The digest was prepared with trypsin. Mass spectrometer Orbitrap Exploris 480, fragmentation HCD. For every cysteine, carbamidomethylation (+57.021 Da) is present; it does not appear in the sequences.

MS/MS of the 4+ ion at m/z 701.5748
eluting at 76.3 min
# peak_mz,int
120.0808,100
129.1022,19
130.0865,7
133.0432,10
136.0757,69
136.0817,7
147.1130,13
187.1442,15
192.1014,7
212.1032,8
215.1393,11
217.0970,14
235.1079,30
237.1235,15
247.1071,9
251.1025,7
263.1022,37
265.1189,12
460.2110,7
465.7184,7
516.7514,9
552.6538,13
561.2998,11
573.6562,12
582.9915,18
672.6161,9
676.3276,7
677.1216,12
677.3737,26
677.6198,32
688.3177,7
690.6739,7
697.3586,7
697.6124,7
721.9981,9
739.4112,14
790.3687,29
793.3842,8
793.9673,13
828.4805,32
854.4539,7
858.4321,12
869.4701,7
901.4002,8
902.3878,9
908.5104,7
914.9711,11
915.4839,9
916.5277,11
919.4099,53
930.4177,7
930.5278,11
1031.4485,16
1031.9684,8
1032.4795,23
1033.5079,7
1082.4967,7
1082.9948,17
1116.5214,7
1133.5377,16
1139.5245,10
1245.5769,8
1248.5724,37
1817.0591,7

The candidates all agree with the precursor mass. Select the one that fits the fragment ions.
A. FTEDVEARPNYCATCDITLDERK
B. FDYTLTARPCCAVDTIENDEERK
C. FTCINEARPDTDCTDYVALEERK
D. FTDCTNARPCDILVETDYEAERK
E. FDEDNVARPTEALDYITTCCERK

Answer: B (FDYTLTARPCCAVDTIENDEERK). Looking at matched b and y ions, we get 1 for A, 15 for B, 2 for C, 1 for D and 2 for E.

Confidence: firm
Peak assignments: 120.0808 [immonium F]; 129.1022 [y1-H2O+]; 130.0865 [y1-NH3+]; 133.0432 [immonium C(cam)]; 136.0757 [immonium Y]; 147.1130 [y1+]; 187.1442 [int. TL-CO]; 215.1393 [int. TL]; 235.1079 [a2+]; 237.1235 [int. YT-CO]; 247.1071 [int. YT-H2O]; 263.1022 [b2+]; 265.1189 [int. YT]; 460.2110 [y7++]; 516.7514 [y8++]; 561.2998 [y4+]; 676.3276 [y5+]; 688.3177 [y17+++]; 721.9981 [y18+++]; 790.3687 [y6+]; 793.3842 [y20+++]; 901.4002 [y7-H2O+]; 902.3878 [y7-NH3+]; 919.4099 [y7+]; 1031.9684 [y17++]; 1082.4967 [y18++]; 1082.9948 [y18++ iso1]; 1116.5214 [y9-NH3+]; 1133.5377 [y9+]; 1248.5724 [y10+]